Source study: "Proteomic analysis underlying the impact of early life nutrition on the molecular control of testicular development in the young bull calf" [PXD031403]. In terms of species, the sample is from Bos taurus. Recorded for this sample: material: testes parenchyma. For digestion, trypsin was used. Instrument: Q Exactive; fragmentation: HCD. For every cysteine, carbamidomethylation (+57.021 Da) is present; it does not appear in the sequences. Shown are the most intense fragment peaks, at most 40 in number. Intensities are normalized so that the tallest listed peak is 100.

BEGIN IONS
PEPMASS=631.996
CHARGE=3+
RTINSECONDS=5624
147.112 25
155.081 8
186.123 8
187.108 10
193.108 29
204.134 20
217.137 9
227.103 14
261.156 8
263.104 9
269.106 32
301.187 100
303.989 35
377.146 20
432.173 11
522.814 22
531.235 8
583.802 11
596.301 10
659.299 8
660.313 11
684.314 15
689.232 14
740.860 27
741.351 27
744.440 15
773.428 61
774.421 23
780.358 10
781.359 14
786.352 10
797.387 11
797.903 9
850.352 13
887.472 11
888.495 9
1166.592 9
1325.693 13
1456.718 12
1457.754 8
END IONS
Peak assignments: 147.11 y1; 155.08 internal-PG; 186.12 y2-H2O; 187.11 y2-NH3; 204.13 y2; 263.10 internal-DF; 269.11 b2; 301.19 y3; 432.17 b3; 522.81 y9^2+; 531.24 b4; 684.31 b11^2+; 740.86 b12^2+; 797.39 b13^2+; 850.35 b7
Ranking:
- HMYVFGDFRDVLIPGK	high, 99%
Modifications: none
Calculated monoisotopic mass: 1892.9607 Da
Matched intensity: 45%
Backbone bonds with an ion: 9 of 15
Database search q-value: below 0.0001
Species: Bos taurus
Measured neutral mass: 1892.966 Da